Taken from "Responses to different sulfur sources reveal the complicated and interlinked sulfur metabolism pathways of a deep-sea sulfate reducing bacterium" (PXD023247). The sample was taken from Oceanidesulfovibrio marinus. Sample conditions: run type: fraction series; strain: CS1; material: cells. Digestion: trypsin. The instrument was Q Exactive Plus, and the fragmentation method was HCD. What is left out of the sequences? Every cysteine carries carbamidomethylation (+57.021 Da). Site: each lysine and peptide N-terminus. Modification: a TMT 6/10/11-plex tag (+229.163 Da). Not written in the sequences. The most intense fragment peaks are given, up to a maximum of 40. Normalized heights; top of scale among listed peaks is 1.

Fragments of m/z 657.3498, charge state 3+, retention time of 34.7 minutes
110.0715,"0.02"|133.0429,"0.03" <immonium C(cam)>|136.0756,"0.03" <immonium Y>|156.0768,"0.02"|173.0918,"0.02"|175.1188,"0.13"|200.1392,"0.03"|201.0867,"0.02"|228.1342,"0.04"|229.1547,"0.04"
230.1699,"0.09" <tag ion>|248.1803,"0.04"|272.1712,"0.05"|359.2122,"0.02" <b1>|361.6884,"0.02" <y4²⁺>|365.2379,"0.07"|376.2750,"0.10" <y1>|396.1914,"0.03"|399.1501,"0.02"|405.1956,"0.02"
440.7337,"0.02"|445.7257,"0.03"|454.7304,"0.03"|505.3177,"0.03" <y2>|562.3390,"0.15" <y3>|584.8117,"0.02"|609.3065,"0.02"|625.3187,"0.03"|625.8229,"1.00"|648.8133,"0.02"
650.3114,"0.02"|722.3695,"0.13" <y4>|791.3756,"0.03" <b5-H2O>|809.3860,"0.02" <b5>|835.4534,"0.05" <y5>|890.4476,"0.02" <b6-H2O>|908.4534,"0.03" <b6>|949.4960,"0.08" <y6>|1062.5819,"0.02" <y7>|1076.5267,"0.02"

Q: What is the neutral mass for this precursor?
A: Mass (neutral) 1969.028 Da, computed as (m/z − 1.00728) × 3.

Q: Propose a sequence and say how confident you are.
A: EATDYVINLCGEK
Est. probability: 0.99
Alternatives: none